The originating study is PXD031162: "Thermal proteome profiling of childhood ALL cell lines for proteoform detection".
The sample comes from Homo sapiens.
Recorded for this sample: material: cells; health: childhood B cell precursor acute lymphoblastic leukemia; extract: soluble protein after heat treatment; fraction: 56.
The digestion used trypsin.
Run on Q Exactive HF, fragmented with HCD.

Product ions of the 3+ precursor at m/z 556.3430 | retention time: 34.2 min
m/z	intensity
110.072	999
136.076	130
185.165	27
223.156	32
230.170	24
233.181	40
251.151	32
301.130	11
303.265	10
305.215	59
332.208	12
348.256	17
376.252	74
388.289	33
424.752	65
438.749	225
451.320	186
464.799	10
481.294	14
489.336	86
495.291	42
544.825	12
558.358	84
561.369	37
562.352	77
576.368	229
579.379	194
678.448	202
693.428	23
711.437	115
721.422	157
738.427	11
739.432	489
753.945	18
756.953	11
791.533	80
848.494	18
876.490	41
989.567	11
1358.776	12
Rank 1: (tmtpro)-AISYHLVQK(tmtpro) (high, 99%)
Molecular formula: C65[13C]14H129N15[15N]4O19
Mass error: +0.5 ppm
Matched intensity: 92%
Bonds covered: 8 of 8
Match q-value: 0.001
Neutral mass: 1666.007 Da
Ion assignments: 110.072 is imm. H; 136.076 is imm. Y; 223.156 is internal HL-CO; 251.151 is internal HL; 301.130 is internal YH; 305.215 is intact tag; 348.256 is a1; 376.252 is b1; 438.749 is b5^2+; 451.320 is y1; 464.799 is y5^2+; 489.336 is b2; 495.291 is b6^2+; 544.825 is b7^2+; 558.358 is b3-H2O; 561.369 is y2-H2O; 562.352 is y2-NH3; 576.368 is b3; 579.379 is y2; 678.448 is y3; 711.437 is a4; 721.422 is b4-H2O; 739.432 is b4; 791.533 is y4; 848.494 is a5; 876.490 is b5; 989.567 is b6